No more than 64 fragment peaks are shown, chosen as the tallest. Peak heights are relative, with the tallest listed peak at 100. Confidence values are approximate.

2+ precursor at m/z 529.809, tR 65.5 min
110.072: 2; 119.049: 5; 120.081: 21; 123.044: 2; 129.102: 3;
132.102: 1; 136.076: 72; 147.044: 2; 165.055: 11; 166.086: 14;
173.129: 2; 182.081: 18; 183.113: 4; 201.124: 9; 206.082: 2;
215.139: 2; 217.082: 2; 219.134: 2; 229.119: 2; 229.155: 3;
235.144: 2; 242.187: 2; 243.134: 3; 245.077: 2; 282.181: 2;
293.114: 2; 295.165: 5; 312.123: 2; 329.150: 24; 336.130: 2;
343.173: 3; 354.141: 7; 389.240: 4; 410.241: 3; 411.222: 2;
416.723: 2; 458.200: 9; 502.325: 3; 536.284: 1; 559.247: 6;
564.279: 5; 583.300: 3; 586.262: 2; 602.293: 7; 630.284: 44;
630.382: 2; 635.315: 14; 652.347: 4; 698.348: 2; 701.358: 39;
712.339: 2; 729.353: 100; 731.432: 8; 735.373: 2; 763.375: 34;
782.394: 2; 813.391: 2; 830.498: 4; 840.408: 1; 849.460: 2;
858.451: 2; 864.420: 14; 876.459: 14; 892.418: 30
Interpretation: EVVTQIKEL [90%]
Explained intensity: 6%
Protein match: SCAN domain-containing protein 3 (SCAND3, Q6R2W3)
Residues: 982-990
Protein's organism: Homo sapiens
Neutral mass: 1057.603 Da
Residues whose order the peaks leave open: E1-V2, K7-E8
Fragment annotation:
110.072: 2 "none"; 119.049: 5 "none"; 120.081: 21 "none"; 123.044: 2 "none"; 129.102: 3 "none";
132.102: 1 "y1+"; 136.076: 72 "none"; 147.044: 2 "none"; 165.055: 11 "none"; 166.086: 14 "none";
173.129: 2 "none"; 182.081: 18 "none"; 183.113: 4 "none"; 201.124: 9 "a2+"; 206.082: 2 "none";
215.139: 2 "none"; 217.082: 2 "none"; 219.134: 2 "none"; 229.119: 2 "b2+"; 229.155: 3 "none";
235.144: 2 "none"; 242.187: 2 "none"; 243.134: 3 "y2-H2O+"; 245.077: 2 "none"; 282.181: 2 "none";
293.114: 2 "none"; 295.165: 5 "none"; 312.123: 2 "none"; 329.150: 24 "none"; 336.130: 2 "none";
343.173: 3 "none"; 354.141: 7 "none"; 389.240: 4 "y3+"; 410.241: 3 "none"; 411.222: 2 "b4-H2O+";
416.723: 2 "none"; 458.200: 9 "none"; 502.325: 3 "y4+"; 536.284: 1 "none"; 559.247: 6 "none";
564.279: 5 "none"; 583.300: 3 "none"; 586.262: 2 "none"; 602.293: 7 "none"; 630.284: 44 "none";
630.382: 2 "y5+"; 635.315: 14 "none"; 652.347: 4 "none"; 698.348: 2 "none"; 701.358: 39 "none";
712.339: 2 "none"; 729.353: 100 "none"; 731.432: 8 "y6+"; 735.373: 2 "none"; 763.375: 34 "none";
782.394: 2 "none"; 813.391: 2 "none"; 830.498: 4 "y7+"; 840.408: 1 "none"; 849.460: 2 "none";
858.451: 2 "none"; 864.420: 14 "none"; 876.459: 14 "none"; 892.418: 30 "none"
Apparently also in the isolation window: SEHPLAQLY, charge 2, m/z 529.27; its peaks: y1+ 182.081, b2+ 217.082, y2+ 295.165, b3+ 354.141, b5+ 564.279, b6+ 635.315, b7+ 763.375, b8+ 876.459

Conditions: The sample derives from Homo sapiens. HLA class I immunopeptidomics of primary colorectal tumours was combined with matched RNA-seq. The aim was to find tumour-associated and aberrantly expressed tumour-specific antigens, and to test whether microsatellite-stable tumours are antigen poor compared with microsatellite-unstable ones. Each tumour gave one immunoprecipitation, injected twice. Sample preparation did not include digestion with a protease. These spectra were measured on Orbitrap Ascend.